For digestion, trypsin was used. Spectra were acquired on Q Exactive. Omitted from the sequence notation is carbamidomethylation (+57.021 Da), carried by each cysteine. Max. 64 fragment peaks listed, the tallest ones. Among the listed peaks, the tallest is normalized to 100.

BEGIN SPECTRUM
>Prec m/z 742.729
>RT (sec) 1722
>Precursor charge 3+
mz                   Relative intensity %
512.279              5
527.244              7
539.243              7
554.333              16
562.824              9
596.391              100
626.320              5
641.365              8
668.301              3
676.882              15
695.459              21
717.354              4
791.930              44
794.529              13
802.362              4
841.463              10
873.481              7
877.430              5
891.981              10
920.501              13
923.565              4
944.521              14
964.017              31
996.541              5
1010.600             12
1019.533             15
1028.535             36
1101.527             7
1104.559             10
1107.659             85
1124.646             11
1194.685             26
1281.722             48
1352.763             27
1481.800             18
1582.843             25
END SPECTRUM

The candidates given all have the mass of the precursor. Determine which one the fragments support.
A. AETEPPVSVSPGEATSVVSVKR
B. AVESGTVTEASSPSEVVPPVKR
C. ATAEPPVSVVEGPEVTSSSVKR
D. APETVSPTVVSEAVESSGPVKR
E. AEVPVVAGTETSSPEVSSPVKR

Candidate B, AVESGTVTEASSPSEVVPPVKR. Matches among the b and y ions: 0 for A, 20 for B, 0 for C, 0 for D and 1 for E.

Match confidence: near certain, 99%
Ion assignments:
ion	m/z
y5	596.391
y6 +V	695.459
y7 +V	794.529
y8 +E	923.565
y9 +S	1010.600
y10 +P	1107.659
y10^2	554.333
y11 +S	1194.685
y12 +S	1281.722
y12^2	641.365
y13 +A	1352.763
y13^2	676.882
y14 +E	1481.800
y15 +T	1582.843
y15^2	791.930
y16^2 +V	841.463
y17^2 +T	891.981
y18^2 +G	920.501
y19^2 +S	964.017
y20^2 +E	1028.535
y20-H2O^2	1019.533
b6-H2O	527.244
b7-H2O	626.320